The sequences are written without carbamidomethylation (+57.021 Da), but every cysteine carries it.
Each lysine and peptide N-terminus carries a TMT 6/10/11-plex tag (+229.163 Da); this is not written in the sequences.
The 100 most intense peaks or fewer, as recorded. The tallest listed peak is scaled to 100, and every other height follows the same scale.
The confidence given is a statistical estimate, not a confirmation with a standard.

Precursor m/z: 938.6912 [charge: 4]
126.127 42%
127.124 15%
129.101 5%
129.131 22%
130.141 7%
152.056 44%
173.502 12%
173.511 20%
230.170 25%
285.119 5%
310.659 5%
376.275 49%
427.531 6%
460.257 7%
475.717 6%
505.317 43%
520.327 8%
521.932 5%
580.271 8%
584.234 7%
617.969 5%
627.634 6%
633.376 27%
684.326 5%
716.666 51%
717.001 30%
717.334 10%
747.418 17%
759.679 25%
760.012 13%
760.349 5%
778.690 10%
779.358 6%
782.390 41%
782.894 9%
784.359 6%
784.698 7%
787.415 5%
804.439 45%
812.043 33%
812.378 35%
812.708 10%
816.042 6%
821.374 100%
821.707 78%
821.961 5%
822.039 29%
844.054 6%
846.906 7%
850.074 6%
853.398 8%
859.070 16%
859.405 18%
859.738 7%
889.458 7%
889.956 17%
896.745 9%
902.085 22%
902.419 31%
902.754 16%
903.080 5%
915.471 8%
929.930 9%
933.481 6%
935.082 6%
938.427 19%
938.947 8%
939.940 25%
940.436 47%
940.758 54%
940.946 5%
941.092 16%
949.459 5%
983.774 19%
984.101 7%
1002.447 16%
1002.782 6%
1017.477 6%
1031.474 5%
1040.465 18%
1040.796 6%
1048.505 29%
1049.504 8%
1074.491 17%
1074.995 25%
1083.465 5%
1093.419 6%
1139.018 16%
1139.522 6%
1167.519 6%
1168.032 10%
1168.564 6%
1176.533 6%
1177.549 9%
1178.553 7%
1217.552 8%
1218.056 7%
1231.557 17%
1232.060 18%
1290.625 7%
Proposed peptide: TECEGKREDEGEPGDEGQLEDEGNQEK
Reliability: 99%
Also possible: nothing close
PTMs: only the fixed ones
Calculated mass: 3750.7371 Da
Mass error: -0.4 ppm
Bonds covered: 15 of 26
Protein's organism: Homo sapiens
Observed mass: 3750.736 Da
Fragment assignments: 126.13: tag reporter, 127.12: tag reporter, 129.13: tag reporter, 130.14: tag reporter, 230.17: whole tag, 376.28: y1, 460.26: b2, 505.32: y2, 521.93: b9³⁺, 580.27: y8-H2O²⁺, 633.38: y3, 716.67: b15³⁺, 717.00: b15³⁺+i, 717.33: b15³⁺+2i, 747.42: y4, 759.68: b16³⁺, 760.01: b16³⁺+i, 760.35: b16³⁺+2i, 778.69: b17³⁺, 782.39: b9²⁺, 782.89: b9²⁺+i, 787.42: y5-NH3, 804.44: y5, 821.37: b18³⁺, 821.71: b18³⁺+i, 822.04: b18³⁺+2i, 846.91: b10²⁺, 859.07: b19³⁺, 859.41: b19³⁺+i, 859.74: b19³⁺+2i, 902.09: b20³⁺, 902.42: b20³⁺+i, 902.75: b20³⁺+2i, 903.08: b20³⁺+3i, 915.47: y6-H2O, 933.48: y6, 1002.45: b23³⁺, 1002.78: b23³⁺+i, 1031.47: y7-NH3, 1040.47: b24³⁺, 1040.80: b24³⁺+i, 1048.51: y7, 1049.50: y7+i, 1074.49: b15²⁺, 1075.00: b15²⁺+i, 1139.02: b16²⁺, 1139.52: b16²⁺+i, 1167.52: b17²⁺, 1177.55: y8, 1178.55: y8+i, 1231.56: b18²⁺, 1232.06: b18²⁺+i, 1290.63: y9

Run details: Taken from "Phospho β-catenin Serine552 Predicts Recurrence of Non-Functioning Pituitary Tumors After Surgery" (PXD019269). The sample was sourced from Homo sapiens. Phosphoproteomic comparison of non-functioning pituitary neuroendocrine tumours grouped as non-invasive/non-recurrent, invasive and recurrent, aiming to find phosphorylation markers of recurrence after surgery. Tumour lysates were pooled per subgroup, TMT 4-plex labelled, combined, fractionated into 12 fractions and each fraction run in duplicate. The proteins were cleaved with trypsin. Mass spectrometer: LTQ Orbitrap. Fragmentation method: HCD.